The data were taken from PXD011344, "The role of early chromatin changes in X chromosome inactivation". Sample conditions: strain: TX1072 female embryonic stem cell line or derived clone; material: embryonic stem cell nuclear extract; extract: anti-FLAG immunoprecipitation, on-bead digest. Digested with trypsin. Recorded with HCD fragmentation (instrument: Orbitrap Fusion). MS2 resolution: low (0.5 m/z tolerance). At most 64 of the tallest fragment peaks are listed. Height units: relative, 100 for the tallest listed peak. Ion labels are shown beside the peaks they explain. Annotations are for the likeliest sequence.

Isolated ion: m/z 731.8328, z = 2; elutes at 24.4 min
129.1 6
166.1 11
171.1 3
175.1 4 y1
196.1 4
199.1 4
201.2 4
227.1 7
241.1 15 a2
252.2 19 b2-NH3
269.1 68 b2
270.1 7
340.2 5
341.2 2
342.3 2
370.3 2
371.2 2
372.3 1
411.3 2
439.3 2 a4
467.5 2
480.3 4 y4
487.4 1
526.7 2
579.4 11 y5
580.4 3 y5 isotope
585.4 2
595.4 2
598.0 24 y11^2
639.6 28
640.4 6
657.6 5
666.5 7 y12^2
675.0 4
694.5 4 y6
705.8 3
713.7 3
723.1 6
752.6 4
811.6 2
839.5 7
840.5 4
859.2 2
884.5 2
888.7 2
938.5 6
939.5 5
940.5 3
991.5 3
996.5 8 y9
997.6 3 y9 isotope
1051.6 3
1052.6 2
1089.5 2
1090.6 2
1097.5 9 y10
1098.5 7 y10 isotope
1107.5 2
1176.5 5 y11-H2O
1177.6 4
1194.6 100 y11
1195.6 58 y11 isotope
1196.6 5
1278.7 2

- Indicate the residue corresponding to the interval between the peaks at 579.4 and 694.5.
  Between the peaks lies a gap of 115.1, matching aspartate (D), for which the residue mass is 115.0.

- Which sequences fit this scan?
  {"MHPTGNMDVGFTR": "99%"}